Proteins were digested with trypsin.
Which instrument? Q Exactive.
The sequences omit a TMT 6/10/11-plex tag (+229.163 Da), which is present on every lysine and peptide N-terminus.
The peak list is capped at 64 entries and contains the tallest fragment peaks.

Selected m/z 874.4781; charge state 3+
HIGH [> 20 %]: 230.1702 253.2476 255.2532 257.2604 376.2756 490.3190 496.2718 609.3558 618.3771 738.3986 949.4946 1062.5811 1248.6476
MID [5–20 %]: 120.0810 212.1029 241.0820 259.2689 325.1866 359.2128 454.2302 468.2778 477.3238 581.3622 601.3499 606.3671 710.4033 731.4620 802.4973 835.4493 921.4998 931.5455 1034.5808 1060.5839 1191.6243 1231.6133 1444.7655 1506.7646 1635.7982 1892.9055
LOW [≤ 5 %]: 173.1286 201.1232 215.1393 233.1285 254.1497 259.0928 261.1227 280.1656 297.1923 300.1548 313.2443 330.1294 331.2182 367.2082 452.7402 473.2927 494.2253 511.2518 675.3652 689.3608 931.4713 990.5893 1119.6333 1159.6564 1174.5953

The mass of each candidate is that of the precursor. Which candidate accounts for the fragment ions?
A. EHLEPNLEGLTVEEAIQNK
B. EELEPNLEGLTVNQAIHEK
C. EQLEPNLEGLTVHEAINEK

Answer: A (EHLEPNLEGLTVEEAIQNK). Matching the b and y ions to the spectrum gives 17 for A, 3 for B and 2 for C.

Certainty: secure
What each peak is: int(TV-CO) at 173.1286, int(TV) at 201.1232, int(PN) at 212.1029, int(LT) at 215.1393, cleaved tag at 230.1702, int(EE-H2O) at 241.0820, int(EE) at 259.0928, int(LEG) at 300.1548, int(PNL) at 325.1866, int(EEA) at 330.1294, a1 at 331.2182, b1 at 359.2128, y1 at 376.2756, int(LEPN) at 454.2302, a2 at 468.2778, y2-NH3 at 473.2927, y2 at 490.3190, b2 at 496.2718, int(PNLEG) at 511.2518, a3 at 581.3622, y3-NH3 at 601.3499, b3 at 609.3558, y3 at 618.3771, a4 at 710.4033, y4 at 731.4620, b4 at 738.3986, y5 at 802.4973, b5 at 835.4493, a6 at 921.4998, y6 at 931.5455, b6 at 949.4946, a7 at 1034.5808, y7 at 1060.5839, b7 at 1062.5811, y8 at 1159.6564, b8-NH3 at 1174.5953, b8 at 1191.6243, b9-NH3 at 1231.6133, b9 at 1248.6476, b11-H2O at 1444.7655